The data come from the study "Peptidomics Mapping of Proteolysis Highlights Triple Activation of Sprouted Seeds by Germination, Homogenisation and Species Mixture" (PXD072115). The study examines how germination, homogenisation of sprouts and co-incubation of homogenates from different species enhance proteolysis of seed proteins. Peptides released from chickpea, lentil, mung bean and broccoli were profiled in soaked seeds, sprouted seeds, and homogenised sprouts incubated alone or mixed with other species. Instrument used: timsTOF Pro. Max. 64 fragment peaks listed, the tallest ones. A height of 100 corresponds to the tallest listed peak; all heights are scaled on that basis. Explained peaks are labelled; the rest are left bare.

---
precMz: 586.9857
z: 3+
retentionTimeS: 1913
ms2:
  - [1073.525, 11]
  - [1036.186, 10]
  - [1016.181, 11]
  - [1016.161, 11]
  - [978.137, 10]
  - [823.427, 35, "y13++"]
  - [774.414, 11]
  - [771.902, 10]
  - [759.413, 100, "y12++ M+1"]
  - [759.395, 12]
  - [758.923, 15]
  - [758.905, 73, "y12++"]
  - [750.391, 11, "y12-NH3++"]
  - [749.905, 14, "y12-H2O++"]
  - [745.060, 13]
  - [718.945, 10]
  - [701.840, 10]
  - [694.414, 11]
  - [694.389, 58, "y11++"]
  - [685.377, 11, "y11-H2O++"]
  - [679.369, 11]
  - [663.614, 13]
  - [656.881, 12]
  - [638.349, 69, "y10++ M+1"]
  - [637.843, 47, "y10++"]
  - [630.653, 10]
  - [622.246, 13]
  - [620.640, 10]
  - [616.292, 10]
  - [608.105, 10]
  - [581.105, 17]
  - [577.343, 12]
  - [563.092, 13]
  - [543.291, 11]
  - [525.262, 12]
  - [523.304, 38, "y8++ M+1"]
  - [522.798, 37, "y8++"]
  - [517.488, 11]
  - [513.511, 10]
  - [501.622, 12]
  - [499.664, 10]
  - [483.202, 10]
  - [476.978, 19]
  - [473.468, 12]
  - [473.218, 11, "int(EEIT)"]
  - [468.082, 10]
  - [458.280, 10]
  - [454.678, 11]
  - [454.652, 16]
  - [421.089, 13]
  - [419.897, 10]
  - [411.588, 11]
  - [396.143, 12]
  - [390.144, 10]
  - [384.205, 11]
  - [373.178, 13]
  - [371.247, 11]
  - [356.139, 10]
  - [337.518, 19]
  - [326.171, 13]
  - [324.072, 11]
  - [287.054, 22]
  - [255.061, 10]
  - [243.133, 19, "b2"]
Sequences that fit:
- IEEITEPQLERVFR | fairly high, 90%
Elemental formula: C78H127N21O25
Mass error: +2.3 ppm
Explained intensity: 46%
Backbone bonds with an ion: 5 of 13
Protein: NADPH-dependent aldehyde reductase 1, chloroplastic-like (LOC101505375, A0A1S2YP40)
Protein positions: 143-156
Protein's organism: Cicer arietinum
Precursor neutral mass: 1757.935 Da
Peptide ends: one end was not made by the enzyme
Order not fixed by the main ion series: T5-E6, P7-R14